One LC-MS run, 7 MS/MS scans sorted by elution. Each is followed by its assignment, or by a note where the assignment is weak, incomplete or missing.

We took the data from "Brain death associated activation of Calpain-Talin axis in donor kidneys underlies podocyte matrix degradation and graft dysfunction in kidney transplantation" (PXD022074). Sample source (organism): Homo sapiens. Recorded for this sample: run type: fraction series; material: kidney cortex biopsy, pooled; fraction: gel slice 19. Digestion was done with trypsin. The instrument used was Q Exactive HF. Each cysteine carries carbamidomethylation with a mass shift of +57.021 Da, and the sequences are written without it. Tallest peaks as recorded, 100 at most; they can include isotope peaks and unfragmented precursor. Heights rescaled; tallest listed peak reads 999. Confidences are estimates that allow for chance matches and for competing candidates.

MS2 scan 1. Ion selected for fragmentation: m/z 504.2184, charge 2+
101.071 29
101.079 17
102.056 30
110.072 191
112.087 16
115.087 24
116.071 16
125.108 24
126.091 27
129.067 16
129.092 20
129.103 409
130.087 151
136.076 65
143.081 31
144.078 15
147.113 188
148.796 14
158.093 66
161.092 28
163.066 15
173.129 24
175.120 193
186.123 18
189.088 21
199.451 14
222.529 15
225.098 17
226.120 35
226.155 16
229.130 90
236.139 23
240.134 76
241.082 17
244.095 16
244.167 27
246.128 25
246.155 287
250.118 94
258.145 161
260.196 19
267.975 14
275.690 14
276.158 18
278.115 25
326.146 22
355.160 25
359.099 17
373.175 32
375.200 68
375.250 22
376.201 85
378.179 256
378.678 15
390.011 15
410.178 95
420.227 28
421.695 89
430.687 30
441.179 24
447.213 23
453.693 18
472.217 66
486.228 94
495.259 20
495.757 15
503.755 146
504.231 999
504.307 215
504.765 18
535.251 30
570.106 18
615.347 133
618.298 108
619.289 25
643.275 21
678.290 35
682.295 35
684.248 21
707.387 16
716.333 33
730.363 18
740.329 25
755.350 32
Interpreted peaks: 110.072 is imm(H); 129.103 is y(1)-H2O; 130.087 is y(1)-NH3; 147.113 is y(1); 161.092 is a(2); 189.088 is b(2); 260.196 is y(2); 326.146 is b(3); 378.179 is y(6)-CH4SO^2; 378.678 is y(6)-CH4SO^2 iso1; 410.178 is y(6)^2; 420.227 is y(3); 421.695 is y(7)-CH4SO^2; 453.693 is y(7)^2; 472.217 is parent-CH4SO^2; 535.251 is y(4); 682.295 is y(5); 755.350 is y(6)-CH4SO
Candidate: TSHM(+15.99)DCIK
P(correct): 99%
Theoretical neutral mass: 1006.4212 Da | Precursor mass error: +1.0 ppm | Protein's organism: Bos taurus

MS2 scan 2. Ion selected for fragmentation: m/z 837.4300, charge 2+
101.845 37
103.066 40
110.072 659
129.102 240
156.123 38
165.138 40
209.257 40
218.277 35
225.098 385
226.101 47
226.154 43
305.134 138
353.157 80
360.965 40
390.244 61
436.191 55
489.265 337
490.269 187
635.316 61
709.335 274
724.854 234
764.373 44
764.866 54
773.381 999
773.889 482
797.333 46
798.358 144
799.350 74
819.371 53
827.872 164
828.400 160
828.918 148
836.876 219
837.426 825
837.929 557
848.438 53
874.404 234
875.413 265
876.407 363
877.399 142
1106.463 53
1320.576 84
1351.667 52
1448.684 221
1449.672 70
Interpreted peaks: 129.102 is y(1)-H2O; 226.154 is b(2); 390.244 is y(3); 724.854 is y(12)^2; 764.373 is b(13)^2; 764.866 is y(13)-NH3^2; 773.381 is y(13)^2; 773.889 is y(13)^2 iso1; 828.918 is parent-NH3^2; 837.426 is parent^2; 837.929 is parent^2 iso1; 848.438 is y(7); 1351.667 is y(11); 1448.684 is y(12)
Candidate: KPPMDEKSLEESRK
P(correct): 90%
Theoretical neutral mass: 1672.8454 Da | Precursor mass error: +0.0 ppm | Protein's organism: Homo sapiens

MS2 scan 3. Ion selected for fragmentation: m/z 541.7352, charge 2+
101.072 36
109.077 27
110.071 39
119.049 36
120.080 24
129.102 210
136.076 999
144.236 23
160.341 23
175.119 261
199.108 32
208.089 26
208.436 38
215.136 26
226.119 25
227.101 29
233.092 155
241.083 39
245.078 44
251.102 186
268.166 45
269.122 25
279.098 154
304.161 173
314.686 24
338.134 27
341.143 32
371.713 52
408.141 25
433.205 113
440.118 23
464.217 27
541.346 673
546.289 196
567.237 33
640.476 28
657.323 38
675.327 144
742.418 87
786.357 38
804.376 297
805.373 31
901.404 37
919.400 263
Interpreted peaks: 136.076 is imm(Y); 175.119 is y(1); 245.078 is DE internal; 251.102 is a(2); 279.098 is b(2); 304.161 is y(2); 408.141 is b(3); 433.205 is y(3); 546.289 is y(4); 657.323 is y(5)-H2O; 675.327 is y(5); 786.357 is y(6)-H2O; 804.376 is y(6); 805.373 is y(6) iso1; 919.400 is y(7)
Candidate: YDEELEER
P(correct): 99%
Theoretical neutral mass: 1081.4564 Da | Precursor mass error: -0.5 ppm | Protein's organism: Homo sapiens

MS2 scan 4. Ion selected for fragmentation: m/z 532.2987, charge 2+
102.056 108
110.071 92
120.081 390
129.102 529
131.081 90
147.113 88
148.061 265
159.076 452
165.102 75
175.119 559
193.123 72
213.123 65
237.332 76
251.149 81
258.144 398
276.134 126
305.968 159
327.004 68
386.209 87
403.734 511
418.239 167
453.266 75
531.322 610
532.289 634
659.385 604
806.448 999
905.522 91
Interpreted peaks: 120.081 is imm(F); 131.081 is a(2); 159.076 is b(2); 175.119 is y(1); 258.144 is b(3); 276.134 is FQ internal; 403.734 is y(6)^2; 418.239 is y(3); 453.266 is y(7)^2; 659.385 is y(5); 806.448 is y(6); 905.522 is y(7)
Candidate: TGVFQLKDR
P(correct): 99%
Theoretical neutral mass: 1062.5822 Da | Precursor mass error: +0.6 ppm | Protein's organism: Homo sapiens

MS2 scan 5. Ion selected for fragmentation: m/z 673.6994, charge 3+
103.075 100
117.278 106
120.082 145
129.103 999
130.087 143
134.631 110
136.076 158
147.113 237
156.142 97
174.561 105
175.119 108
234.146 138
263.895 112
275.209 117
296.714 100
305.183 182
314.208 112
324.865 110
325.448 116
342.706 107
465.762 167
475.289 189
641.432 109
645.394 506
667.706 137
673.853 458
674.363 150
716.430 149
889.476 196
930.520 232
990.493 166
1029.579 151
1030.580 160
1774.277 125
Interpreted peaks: 120.082 is imm(F); 129.103 is y(1)-H2O; 130.087 is y(1)-NH3; 147.113 is y(1); 234.146 is y(2); 305.183 is y(3); 465.762 is b(9)^2; 475.289 is y(5); 645.394 is b(6); 667.706 is parent-H2O^3; 716.430 is y(8); 930.520 is b(9); 990.493 is y(10); 1029.579 is b(10); 1030.580 is b(10) iso1
Candidate: GKFGRVDVAVNCAGIAVASK
P(correct): 90%
Theoretical neutral mass: 2018.0731 Da | Precursor mass error: +1.6 ppm | Protein's organism: Homo sapiens

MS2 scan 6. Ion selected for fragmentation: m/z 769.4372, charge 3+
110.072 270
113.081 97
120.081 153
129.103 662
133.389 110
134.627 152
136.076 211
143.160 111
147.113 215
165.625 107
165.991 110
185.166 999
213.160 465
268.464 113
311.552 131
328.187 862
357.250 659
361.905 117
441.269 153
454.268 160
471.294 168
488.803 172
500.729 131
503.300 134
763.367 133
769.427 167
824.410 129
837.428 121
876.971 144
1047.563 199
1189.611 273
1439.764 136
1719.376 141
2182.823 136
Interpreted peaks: 110.072 is imm(H); 120.081 is imm(F); 129.103 is y(1)-H2O; 147.113 is y(1); 185.166 is a(2); 213.160 is b(2); 328.187 is b(3); 357.250 is y(3); 441.269 is b(4); 454.268 is y(4)-NH3; 471.294 is y(4); 876.971 is y(16)^2; 1047.563 is y(19)^2; 1189.611 is y(11); 1439.764 is y(13)
Candidate: IVDLIKGQHLSDAFAQVNPLK
P(correct): 90%
Theoretical neutral mass: 2305.2794 Da | Precursor mass error: +4.5 ppm | Protein's organism: Homo sapiens

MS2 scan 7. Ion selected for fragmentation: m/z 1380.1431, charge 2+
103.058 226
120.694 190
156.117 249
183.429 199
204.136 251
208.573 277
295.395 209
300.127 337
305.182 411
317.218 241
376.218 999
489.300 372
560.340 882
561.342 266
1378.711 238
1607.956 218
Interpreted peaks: 204.136 is y(2); 300.127 is b(3); 305.182 is y(3); 376.218 is y(4); 489.300 is y(5); 560.340 is y(6); 561.342 is y(6) iso1
Candidate: NQGACGSCWTFSTTGALESAIAIATGK
P(correct): 60%